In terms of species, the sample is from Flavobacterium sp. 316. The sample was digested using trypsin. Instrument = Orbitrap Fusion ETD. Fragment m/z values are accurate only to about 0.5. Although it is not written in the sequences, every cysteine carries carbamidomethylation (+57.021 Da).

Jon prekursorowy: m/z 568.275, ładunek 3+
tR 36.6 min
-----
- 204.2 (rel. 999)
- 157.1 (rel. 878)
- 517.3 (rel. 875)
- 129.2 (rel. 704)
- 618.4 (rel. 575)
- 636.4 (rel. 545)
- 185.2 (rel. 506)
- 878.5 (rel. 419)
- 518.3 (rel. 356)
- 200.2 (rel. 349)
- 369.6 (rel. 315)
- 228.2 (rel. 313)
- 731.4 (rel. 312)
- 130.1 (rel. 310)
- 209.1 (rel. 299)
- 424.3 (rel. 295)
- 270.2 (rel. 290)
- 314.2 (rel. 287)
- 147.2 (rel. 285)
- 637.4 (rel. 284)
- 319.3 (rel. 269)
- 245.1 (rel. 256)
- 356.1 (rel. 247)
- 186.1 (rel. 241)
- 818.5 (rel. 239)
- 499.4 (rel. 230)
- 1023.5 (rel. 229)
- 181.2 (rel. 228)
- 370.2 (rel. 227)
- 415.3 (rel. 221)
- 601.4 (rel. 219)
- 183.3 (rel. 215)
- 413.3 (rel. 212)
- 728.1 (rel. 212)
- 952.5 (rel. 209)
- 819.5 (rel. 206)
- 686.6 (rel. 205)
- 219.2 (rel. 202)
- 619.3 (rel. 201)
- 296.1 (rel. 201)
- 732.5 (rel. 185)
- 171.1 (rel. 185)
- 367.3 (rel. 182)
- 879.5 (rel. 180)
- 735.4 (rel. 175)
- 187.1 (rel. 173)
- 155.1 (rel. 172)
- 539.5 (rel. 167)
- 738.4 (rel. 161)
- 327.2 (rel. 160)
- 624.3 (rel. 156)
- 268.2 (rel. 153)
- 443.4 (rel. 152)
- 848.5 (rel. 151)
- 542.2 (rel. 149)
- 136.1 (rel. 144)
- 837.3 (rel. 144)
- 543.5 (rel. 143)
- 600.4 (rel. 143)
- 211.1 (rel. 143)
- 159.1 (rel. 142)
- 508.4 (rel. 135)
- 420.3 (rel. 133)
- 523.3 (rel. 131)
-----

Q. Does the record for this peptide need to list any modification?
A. Yes. Modification(s): oxidation on M3.

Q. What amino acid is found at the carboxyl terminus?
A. K = lysine.

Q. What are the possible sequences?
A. SPM(ox)VADAHFITPTDGK
Reliability: 99%

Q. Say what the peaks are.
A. 129.2 = y1-H2O; 147.2 = y1; 157.1 = a2; 185.2 = b2; 204.2 = y2; 319.3 = y3; 413.3 = b8²⁺; 420.3 = y4; 499.4 = y9-H2O²⁺ or y5-H2O; 508.4 = y9²⁺; 517.3 = y5; 518.3 = y5 13C; 543.5 = b10²⁺; 600.4 = y6-H2O; 601.4 = y11²⁺ or y6-NH3; 618.4 = y6; 619.3 = y6 13C; 686.6 = y13²⁺; 731.4 = y7; 732.5 = y7 13C; 878.5 = y8; 879.5 = y8 13C

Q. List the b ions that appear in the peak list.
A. b2, b8 and b10.

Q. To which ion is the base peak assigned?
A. Peak m/z 204.2 -> y2: the last 2 residues (GK), charge 1+.

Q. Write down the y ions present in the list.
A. y1, y2, y3, y4, y5, y6, y7, y8, y9 and y13.